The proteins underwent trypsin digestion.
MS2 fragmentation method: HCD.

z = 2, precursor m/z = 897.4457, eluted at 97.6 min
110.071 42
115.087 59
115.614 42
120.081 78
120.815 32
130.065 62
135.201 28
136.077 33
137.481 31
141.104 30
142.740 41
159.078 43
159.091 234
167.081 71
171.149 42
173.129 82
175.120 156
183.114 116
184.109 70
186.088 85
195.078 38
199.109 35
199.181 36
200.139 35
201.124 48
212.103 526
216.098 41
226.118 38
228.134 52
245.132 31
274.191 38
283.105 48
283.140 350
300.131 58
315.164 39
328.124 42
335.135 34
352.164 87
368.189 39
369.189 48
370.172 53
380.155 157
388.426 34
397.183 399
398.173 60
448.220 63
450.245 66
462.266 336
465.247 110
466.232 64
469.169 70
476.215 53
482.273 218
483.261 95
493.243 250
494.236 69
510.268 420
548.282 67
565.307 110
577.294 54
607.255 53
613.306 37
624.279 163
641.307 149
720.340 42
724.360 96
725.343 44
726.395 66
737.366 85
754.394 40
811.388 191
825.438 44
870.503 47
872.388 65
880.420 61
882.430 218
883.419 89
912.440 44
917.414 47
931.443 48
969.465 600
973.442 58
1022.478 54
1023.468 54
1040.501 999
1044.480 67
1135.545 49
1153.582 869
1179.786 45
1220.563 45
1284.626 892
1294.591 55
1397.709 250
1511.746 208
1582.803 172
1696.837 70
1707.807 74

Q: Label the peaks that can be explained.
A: 175.120 -> y1, 274.191 -> y2, 462.266 -> y4, 577.294 -> y5, 724.360 -> y6, 811.388 -> y7, 882.430 -> y8, 969.465 -> y9, 1040.501 -> y10, 1153.582 -> y11, 1284.626 -> y12, 1397.709 -> y13, 1511.746 -> y14, 1582.803 -> y15, 1696.837 -> y16, 212.103 -> b2, 283.140 -> b3, 397.183 -> b4, 510.268 -> b5, 641.307 -> b6, 754.394 -> b7, 825.438 -> b8, 1022.478 -> y10-H2O, 1023.468 -> y10-NH3, 195.078 -> b2-NH3, 380.155 -> b4-NH3, 493.243 -> b5-NH3, 624.279 -> b6-NH3, 737.366 -> b7-NH3, 184.109 -> a2, 369.189 -> a4, 482.273 -> a5, 726.395 -> a7, 159.078 -> int(AS), 173.129 -> int(TV-CO), 183.114 -> int(TV-H2O), 186.088 -> int(NA), 200.139 -> int(NL-CO), 201.124 -> int(TV), 228.134 -> int(NL), 245.132 -> int(LM), 300.131 -> int(NAN), 120.081 -> Imm-F

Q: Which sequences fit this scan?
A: PNANLMLASASFDSTVR
Estimated confidence: almost certain, 99%
Runners-up: nothing close

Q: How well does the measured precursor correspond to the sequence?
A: Referenced to the computed m/z of 897.4462, the error is -0.5 ppm.

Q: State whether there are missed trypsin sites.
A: It has none.